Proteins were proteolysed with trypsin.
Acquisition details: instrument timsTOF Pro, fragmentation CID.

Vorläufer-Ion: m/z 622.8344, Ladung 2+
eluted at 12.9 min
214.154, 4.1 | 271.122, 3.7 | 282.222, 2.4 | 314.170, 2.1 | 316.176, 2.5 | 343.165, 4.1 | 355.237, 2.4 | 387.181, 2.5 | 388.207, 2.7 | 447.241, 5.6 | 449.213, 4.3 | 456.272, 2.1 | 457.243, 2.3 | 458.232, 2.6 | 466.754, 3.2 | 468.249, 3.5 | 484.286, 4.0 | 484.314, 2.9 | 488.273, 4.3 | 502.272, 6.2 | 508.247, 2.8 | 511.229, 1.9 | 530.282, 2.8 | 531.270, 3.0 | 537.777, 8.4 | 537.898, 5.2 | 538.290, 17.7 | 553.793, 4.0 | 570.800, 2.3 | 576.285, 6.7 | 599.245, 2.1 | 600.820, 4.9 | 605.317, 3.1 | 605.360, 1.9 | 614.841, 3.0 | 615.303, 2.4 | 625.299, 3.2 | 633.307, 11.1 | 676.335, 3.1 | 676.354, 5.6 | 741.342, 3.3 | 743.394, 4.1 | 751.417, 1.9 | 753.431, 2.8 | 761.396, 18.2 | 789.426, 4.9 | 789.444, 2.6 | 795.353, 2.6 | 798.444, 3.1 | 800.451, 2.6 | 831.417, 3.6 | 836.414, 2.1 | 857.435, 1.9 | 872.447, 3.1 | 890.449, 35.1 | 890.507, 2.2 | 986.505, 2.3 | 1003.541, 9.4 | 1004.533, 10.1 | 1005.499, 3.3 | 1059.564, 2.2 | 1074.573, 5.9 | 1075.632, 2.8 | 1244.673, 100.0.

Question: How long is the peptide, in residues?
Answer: It has 11 residues.

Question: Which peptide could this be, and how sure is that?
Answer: [Carbamidomethyl]-LAIEKGESQGR
Confidence in the match: 85%
Alternatives: none of these (prob. 15%)

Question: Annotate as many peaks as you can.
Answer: 447.241 = y4, 576.285 = y5, 633.307 = y6, 761.396 = y7, 890.449 = y8, 1003.541 = y9, 502.272 = y9 2+, 1074.573 = y10, 355.237 = b3, 484.286 = b4, 798.444 = b7, 615.303 = y6-H2O, 743.394 = y7-H2O, 872.447 = y8-H2O, 986.505 = y9-NH3, 1244.673 = precursor

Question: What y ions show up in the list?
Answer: y4, y5, y6, y7, y8, y9 and y10.

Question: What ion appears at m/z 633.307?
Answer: Identity of m/z 633.307: y6 - the last 6 residues (GESQGR), charge 1+.